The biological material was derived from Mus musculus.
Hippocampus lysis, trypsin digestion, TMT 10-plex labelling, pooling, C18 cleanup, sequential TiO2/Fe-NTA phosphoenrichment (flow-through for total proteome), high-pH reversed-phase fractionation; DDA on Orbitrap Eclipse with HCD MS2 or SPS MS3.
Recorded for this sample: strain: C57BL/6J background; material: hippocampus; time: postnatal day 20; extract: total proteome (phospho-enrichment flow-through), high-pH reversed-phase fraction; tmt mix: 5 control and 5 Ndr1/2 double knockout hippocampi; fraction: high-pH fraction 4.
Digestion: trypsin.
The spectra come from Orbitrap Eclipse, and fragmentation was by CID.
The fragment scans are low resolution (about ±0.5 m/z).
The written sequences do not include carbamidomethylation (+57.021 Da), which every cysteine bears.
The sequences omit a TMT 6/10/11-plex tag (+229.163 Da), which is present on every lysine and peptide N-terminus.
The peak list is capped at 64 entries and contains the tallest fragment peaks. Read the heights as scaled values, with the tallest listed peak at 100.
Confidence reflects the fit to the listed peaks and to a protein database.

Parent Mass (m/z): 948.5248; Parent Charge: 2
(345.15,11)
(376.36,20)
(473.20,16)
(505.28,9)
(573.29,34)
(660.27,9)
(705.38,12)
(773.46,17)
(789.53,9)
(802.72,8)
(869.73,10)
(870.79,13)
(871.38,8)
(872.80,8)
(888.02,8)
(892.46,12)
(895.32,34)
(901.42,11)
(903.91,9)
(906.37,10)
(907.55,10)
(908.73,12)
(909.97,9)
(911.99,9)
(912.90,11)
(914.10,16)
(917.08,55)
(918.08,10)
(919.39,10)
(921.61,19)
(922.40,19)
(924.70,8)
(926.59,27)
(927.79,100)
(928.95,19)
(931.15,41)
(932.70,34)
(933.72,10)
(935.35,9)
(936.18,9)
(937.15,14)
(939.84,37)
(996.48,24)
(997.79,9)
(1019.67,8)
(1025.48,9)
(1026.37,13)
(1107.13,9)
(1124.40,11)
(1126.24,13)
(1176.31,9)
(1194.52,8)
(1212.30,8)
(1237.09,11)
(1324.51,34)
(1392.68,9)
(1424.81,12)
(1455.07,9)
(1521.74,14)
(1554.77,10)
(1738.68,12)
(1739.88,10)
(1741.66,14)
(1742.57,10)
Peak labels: y1 +K (376.36); y4 +ING (660.27); y7 +YSD (1025.48); y8 +V (1124.40); y10 +IS (1324.51); b3 +AGD (473.20); b7 (871.38); y9-17 (1194.52); y12-17 (1521.74); precursor-18^2 (939.84)
Best hit: AGDVISVYSDINGK
Estimated confidence: fairly high, 90%
Formula: C78[13C]8H140N18[15N]2O27
Matched intensity: 16%
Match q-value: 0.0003
Source protein: tRNA (cytosine(72)-C(5))-methyltransferase NSUN6 (Nsun6, Q7TS68)
Taxon: Mus musculus